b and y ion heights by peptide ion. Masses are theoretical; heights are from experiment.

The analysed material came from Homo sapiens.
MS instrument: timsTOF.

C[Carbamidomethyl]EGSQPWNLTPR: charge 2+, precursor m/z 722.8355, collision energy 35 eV
(290.081,65) "b2"
(373.219,70) "y3"
(434.134,68) "b4"
(486.303,15) "y4"
(562.193,69) "b5"
(600.346,8) "y5"
(659.245,55) "b6"
(786.426,45) "y6"
(883.478,100) "y7"
(959.368,8) "b8"
(1011.537,28) "y8"
(1155.591,34) "y10"
(1173.499,15) "b10"
(1284.633,18) "y11"

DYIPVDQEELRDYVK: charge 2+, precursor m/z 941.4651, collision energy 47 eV
(246.181,93) "y2"
(279.098,100) "b2"
(392.182,42) "b3"
(409.245,72) "y3"
(489.234,58) "b4"
(524.271,51) "y4"
(680.373,64) "y5"
(793.457,93) "y6"
(922.499,45) "y7"
(1051.542,56) "y8"
(1179.600,72) "y9"
(1294.627,36) "y10"
(1473.686,23) "b12"
(1490.749,66) "y12"
(1603.833,63) "y13"

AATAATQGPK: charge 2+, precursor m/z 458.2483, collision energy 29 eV
(244.166,20) "y2"
(301.187,70) "y3"
(386.203,18) "b5"
(672.331,24) "b8"
(773.415,100) "y8"
(844.452,18) "y9"

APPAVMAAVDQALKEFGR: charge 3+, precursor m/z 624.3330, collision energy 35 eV
(508.251,65) "y4"
(532.280,99) "y9 2+"
(636.346,53) "y5"
(638.333,18) "b7"
(652.852,100) "y12 2+"
(718.372,54) "y13 2+"
(749.430,58) "y6"
(851.951,52) "y16 2+"
(1162.621,67) "y10"

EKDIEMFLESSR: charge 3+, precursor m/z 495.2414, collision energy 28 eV
(349.183,53) "y3"
(478.226,92) "y4"
(486.256,26) "b4"
(556.276,61) "y9 2+"
(591.310,89) "y5"
(615.298,40) "b5"
(655.303,100) "b11 2+"
(738.378,63) "y6"
(746.339,62) "b6"
(893.407,8) "b7"
(998.461,32) "y8"

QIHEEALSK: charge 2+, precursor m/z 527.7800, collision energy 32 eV
(234.145,55) "y2"
(379.209,36) "b3"
(418.266,48) "y4"
(508.251,36) "b4"
(547.309,44) "y5"
(637.294,42) "b5"
(676.351,100) "y6"
(708.331,14) "b6"
(813.410,28) "y7"

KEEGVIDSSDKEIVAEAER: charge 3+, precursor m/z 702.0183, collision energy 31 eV
(375.199,30) "y3"
(387.187,55) "b3"
(473.230,35) "b9 2+"
(504.241,70) "y4"
(522.788,77) "y9 2+"
(543.277,46) "b5"
(575.278,70) "y5"
(594.791,45) "b11 2+"
(656.361,43) "b6"
(659.312,100) "b12 2+"
(667.333,51) "y12 2+"
(674.347,86) "y6"
(715.854,70) "b13 2+"
(724.847,55) "y13 2+"
(765.388,46) "b14 2+"
(771.388,67) "b7"
(781.389,70) "y14 2+"
(787.431,76) "y7"
(858.420,28) "b8"
(859.434,58) "y16 2+"
(865.428,48) "b16 2+"
(900.947,29) "b17 2+"
(916.473,76) "y8"
(923.955,72) "y17 2+"
(945.452,49) "b9"
(965.468,39) "b18 2+"
(988.476,67) "y18 2+"
(1044.568,19) "y9"
(1060.479,36) "b10"
(1188.574,29) "b11"

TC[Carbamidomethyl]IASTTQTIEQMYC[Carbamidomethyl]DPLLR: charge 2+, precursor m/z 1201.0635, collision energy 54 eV
(262.086,86) "b2"
(375.170,70) "b3"
(446.207,90) "b4"
(498.340,83) "y4"
(613.367,93) "y5"
(634.286,58) "b6"
(773.397,46) "y6"
(863.393,100) "b8"
(936.461,63) "y7"
(964.440,41) "b9"
(1067.501,75) "y8"
(1324.602,45) "y10"
(1538.734,49) "y12"